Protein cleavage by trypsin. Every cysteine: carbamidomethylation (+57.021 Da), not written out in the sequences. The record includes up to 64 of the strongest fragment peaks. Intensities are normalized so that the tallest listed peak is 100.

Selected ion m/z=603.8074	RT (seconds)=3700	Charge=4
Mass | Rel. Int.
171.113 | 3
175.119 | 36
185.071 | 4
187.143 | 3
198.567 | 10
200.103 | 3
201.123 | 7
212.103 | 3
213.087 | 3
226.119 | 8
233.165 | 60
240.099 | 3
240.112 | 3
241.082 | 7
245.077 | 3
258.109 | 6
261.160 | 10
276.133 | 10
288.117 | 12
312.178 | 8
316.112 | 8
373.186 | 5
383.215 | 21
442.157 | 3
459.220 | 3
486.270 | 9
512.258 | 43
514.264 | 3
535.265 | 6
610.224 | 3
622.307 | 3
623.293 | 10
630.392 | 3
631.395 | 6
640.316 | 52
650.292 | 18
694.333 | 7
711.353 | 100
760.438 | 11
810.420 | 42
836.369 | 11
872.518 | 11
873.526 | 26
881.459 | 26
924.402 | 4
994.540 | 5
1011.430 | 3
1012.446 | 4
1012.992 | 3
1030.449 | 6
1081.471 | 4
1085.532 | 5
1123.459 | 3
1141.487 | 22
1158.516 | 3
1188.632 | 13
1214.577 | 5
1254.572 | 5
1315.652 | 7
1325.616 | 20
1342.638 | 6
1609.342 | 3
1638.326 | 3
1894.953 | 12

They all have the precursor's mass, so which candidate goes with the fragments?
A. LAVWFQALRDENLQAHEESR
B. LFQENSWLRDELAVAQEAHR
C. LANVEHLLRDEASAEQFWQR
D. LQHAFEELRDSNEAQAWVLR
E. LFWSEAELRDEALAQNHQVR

B, i.e. LFQENSWLRDELAVAQEAHR. b and y ions matched to peaks: 1 for A, 11 for B, 1 for C, 1 for D and 2 for E.

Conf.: 0.99
Matched peaks: 171.113 internal AV; 175.119 y1; 200.103 internal AQ; 233.165 a2; 240.099 internal QE-18; 245.077 internal DE; 258.109 internal QE; 261.160 b2; 276.133 internal FQ; 312.178 y2; 383.215 y3; 512.258 y4; 514.264 internal LRDE; 622.307 y5-18; 623.293 y5-17; 640.316 y5; 694.333 y6-17; 711.353 y6; 810.420 y7; 881.459 y8; 994.540 y9; 1894.953 y16